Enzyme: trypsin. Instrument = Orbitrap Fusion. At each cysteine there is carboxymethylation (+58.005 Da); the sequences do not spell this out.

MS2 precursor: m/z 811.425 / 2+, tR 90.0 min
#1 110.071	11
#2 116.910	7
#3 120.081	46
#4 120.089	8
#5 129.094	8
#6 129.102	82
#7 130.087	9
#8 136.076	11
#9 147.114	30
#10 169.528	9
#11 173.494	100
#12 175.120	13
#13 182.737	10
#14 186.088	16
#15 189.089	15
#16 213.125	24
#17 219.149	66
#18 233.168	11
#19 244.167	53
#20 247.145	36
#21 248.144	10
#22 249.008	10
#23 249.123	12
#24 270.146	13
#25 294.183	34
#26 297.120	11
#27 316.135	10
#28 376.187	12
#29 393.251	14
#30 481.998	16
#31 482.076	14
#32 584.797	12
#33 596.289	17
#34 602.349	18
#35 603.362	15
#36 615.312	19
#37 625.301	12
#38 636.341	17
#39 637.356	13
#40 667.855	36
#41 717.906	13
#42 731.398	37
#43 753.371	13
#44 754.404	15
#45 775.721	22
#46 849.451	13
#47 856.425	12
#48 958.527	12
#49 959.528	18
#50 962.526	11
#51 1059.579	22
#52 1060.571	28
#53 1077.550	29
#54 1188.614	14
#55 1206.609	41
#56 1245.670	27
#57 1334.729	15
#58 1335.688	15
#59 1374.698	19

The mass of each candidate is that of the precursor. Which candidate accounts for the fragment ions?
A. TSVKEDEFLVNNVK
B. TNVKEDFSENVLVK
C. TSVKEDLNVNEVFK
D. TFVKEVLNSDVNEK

C, namely TSVKEDLNVNEVFK. Matched b and y ion counts: 6 for A, 1 for B, 11 for C and 2 for D.

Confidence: 99%
Peak annotations:
ion	m/z
y(1)-H2O	129.102
immonium F	120.081
y(10)	1206.609
y(11)^2	667.855
y(2)	294.183
y(1)	147.114
y(9)	1077.550
b(11)^2	615.312
y(5)	636.341
b(2)	189.089
y(3)	393.251
b(3)-H2O	270.146
y(7)	849.451
y(8)	962.526
y(1)-NH3	130.087
Likely also present: VFEGQTNIETSGLPK, charge 2, m/z 810.42; its peaks: y(2) 244.167, b(2) 247.145, b(3) 376.187, y(7) 731.398, y(9) 958.527, y(10) 1059.579